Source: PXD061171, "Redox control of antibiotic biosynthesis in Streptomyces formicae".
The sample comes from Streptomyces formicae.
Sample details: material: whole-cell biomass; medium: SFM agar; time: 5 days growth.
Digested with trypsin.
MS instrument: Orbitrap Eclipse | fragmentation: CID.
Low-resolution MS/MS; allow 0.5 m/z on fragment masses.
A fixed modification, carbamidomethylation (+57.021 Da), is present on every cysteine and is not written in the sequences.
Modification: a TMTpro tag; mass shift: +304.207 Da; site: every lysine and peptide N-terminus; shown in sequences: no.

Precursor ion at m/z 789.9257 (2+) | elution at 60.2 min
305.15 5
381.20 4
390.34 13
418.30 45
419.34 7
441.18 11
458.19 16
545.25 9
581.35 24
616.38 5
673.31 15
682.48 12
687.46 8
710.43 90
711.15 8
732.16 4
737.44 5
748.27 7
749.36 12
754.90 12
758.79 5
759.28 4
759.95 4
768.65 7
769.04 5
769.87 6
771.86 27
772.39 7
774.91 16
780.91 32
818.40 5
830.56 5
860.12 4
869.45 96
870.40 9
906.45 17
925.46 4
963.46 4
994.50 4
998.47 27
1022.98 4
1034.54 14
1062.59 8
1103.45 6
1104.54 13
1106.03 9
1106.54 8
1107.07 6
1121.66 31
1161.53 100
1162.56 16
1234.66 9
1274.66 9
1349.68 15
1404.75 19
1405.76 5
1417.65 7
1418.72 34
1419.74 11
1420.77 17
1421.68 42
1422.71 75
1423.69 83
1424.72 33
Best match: LYEPVGASPGER
Estimated confidence: 99%
Elemental formula: C64[13C]7H112N16[15N]2O22
Precursor mass error: -0.4 ppm
Taxon: Streptomyces formicae
Precursor neutral mass: 1577.837 Da
Order not shown by the fragments: P9-E11
Interpreted peaks: y11 at 1161.53, y9 at 869.45, b3 at 710.43, b1 at 418.30, precursor-18^2 at 780.91, b8 at 1121.66, y10 at 998.47, b2 at 581.35, b11 at 1404.75, b5 at 906.45, y4 at 458.19, y11 iso1 at 1162.56, y7 at 673.31, b7 at 1034.54, a1 at 390.34, a3 at 682.48, y4-17 at 441.18, y9 iso1 at 870.40, y5 at 545.25, y8 at 772.39, b1 iso1 at 419.34, b8-18 at 1103.45, y6 at 616.38, b11 iso1 at 1405.76, b6 at 963.46